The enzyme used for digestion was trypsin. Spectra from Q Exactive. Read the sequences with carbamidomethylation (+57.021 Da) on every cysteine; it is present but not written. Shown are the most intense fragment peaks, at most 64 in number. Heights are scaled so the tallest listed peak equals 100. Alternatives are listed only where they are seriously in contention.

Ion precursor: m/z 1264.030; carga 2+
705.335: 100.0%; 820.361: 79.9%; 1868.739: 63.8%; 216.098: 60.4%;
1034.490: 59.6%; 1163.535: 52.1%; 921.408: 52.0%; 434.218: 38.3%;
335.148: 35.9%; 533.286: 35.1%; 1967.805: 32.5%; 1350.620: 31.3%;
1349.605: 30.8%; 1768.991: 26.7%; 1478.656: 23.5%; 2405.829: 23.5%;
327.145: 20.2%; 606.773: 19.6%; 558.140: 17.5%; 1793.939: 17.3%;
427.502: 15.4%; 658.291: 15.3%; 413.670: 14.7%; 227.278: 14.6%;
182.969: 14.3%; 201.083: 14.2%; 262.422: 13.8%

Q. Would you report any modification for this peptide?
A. Affirmative: deamidation on N15.

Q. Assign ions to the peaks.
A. [(335.148, "y2 +CR"), (434.218, "y3 +V"), (533.286, "y4 +V"), (705.335, "y6 +GD"), (820.361, "y7 +N(+0.98)"), (921.408, "y8 +T"), (1034.490, "y9 +L"), (1163.535, "y10 +E"), (1349.605, "y11 +W"), (1478.656, "y12 +E"), (1868.739, "y15 +CDD"), (1967.805, "y16 +V"), (216.098, "b2 +SQ"), (1350.620, "y11 13C")]

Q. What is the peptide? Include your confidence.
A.
1. SQWGTVCDDEWELTN(+0.98)GDVVCR, 0.99

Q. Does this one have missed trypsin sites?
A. The peptide contains none.